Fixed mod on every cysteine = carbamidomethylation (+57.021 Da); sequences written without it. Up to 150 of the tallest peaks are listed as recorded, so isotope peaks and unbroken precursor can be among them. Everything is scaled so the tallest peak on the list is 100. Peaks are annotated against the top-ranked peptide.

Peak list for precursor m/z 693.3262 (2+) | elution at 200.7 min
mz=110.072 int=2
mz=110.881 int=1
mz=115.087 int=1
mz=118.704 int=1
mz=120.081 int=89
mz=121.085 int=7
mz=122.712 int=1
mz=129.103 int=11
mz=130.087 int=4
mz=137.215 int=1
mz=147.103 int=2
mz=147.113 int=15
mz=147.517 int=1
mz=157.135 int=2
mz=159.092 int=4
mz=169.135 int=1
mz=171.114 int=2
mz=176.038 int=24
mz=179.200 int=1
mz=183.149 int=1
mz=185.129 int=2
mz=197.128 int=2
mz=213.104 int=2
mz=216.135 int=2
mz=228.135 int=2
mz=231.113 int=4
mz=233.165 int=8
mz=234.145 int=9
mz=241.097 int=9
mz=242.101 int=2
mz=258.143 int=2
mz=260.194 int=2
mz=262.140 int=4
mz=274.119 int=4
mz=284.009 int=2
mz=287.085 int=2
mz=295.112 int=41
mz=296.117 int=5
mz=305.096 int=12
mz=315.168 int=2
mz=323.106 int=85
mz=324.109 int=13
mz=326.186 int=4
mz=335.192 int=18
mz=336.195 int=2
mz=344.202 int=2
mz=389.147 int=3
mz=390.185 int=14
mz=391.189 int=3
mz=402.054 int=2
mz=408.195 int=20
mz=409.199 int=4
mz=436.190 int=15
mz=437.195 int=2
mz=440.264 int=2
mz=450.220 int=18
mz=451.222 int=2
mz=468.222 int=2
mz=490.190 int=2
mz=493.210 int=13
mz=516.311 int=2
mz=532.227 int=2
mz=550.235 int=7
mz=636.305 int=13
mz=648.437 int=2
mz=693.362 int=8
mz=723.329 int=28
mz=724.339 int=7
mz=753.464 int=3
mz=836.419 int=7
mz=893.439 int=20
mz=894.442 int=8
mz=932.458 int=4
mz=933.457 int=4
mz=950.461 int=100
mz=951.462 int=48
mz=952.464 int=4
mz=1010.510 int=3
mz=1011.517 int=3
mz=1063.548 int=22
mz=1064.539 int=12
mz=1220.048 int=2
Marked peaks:
  147.11 y1
  234.15 y2
  335.19 y3
  450.22 y4
  636.31 y5
  723.33 y6
  836.42 y7
  893.44 y8
  950.46 y9
  436.19 b3
  493.21 b4
  550.24 b5
  129.10 y1-H2O
  130.09 y1-NH3
  216.14 y2-H2O
  932.46 y9-H2O
  532.23 b5-H2O
  408.20 a3
  171.11 GL internal
  228.14 GGL internal
  258.14 GLS internal
  274.12 SW internal
  315.17 GGLS internal
  389.15 SWD internal
  120.08 immonium F
  159.09 immonium W
  121.09 immonium F 13C
  336.20 y3 13C
  409.20 a3 13C
  437.20 b3 13C
  451.22 y4 13C
  724.34 y6 13C
  894.44 y8 13C
  933.46 y9-H2O 13C
  951.46 y9 13C
  952.46 y9 13C2
Plausible peptides:
- (ac)-M(ox)FVGGLSWDTSK | firm
Chemical formula: C62H92N14O20S | Calculated monoisotopic mass: 1384.6333 Da | Matched intensity: 61% | Protein: Heterogeneous nuclear ribonucleoprotein A/B (HNRNPAB, Q99729) | Residues: 71-82 | Organism: Homo sapiens

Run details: Sample species: Homo sapiens. Proteolysis was carried out with trypsin. Fragmentation | HCD.